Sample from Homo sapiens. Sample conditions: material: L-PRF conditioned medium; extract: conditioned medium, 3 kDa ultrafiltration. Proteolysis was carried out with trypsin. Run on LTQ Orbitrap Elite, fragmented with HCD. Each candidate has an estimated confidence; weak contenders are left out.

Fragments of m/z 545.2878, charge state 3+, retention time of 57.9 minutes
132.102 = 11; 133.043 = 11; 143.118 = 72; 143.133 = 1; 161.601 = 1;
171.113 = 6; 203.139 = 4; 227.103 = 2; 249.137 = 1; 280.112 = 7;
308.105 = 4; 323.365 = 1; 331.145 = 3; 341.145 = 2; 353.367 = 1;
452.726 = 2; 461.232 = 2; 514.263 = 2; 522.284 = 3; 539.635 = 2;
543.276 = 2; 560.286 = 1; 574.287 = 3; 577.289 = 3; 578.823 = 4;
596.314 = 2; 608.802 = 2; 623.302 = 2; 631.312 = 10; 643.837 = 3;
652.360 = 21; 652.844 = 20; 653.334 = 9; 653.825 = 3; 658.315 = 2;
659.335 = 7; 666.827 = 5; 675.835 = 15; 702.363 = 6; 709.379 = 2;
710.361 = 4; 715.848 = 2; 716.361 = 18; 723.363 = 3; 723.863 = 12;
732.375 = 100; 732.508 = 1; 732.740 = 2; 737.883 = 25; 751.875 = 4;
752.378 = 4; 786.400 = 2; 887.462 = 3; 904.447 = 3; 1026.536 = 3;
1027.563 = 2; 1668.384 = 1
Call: GIC(cam)FIRTSRPENAI [99%]
Molecular formula: C70H116N22O21S
Calculated mass: 1632.8406 Da
Explained intensity: 69%
Cleavages seen: 10 of 13
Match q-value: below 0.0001
Protein match: Transketolase (TKT, P29401)
Species: Homo sapiens
Measured neutral mass: 1632.842 Da
Stretches of unproven order: G1-I2, S8-R9, P10-E11
Peak assignments: 732.375 = y12²⁺; 143.118 = a2; 652.360 = y11²⁺; 716.361 = b12²⁺; 723.863 = y12-NH3²⁺; 133.043 = immonium C(cam); 132.102 = y1; 280.112 = internal C(cam)F-CO; 659.335 = b11²⁺; 171.113 = b2; 752.378 = b13²⁺ iso1; 308.105 = internal C(cam)F; 578.823 = y10²⁺; 751.875 = b13²⁺; 203.139 = y2; 887.462 = y8; 723.363 = y12-H2O²⁺; 577.289 = internal C(cam)FIR; 331.145 = b3; 1026.536 = y9-NH3; 522.284 = y9²⁺; 341.145 = internal PEN; 227.103 = internal PE; 543.276 = y5; 786.400 = y7